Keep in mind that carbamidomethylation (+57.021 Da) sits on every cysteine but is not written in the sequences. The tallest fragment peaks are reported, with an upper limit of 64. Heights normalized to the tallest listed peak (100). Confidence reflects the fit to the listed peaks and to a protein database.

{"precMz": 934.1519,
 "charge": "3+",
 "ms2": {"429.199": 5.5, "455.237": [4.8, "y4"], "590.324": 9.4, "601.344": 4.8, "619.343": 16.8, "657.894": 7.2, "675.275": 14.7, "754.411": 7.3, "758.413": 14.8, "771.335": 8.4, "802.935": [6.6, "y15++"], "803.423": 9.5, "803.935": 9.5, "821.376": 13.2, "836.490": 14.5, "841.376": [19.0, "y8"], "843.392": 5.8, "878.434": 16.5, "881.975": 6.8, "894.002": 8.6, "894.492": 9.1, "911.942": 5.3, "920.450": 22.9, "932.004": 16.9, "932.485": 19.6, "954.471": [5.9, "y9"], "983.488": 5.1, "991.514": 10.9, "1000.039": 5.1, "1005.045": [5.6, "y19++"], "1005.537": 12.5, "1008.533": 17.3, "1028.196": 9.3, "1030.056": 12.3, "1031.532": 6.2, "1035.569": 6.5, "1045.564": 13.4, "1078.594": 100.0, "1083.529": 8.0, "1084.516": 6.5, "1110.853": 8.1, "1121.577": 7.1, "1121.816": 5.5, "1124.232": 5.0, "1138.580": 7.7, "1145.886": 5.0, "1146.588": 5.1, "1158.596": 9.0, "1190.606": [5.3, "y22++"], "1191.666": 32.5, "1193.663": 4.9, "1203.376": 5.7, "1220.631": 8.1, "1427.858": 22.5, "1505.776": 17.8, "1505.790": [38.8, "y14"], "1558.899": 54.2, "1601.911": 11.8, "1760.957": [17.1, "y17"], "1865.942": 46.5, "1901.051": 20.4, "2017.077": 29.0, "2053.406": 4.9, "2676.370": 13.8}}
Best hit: M[Oxidation]SKGEELFTGVVPILVELDGDVNGHK picked at isotope +1
Posterior probability: 0.85
Runners-up: something else (0.15)
PTMs: oxidation on M1
Chemical formula: C123H199N31O41S
Theoretical neutral mass: 2798.4160 Da
Share of listed intensity explained: 12%

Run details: Sample species: Flavobacterium johnsoniae. Conditions of this sample: strain: CJ1827 (streptomycin-resistant derivative of ATCC 17061); material: cell lysate; medium: Casitone Yeast Extract (CYE); extract: anti-GFP co-immunoprecipitation after DSSO cross-linking. The sample was digested using trypsin. Spectra were acquired on Q Exactive Plus. Fragment m/z values are singly charged equivalents where a charge could be assigned, and as recorded otherwise.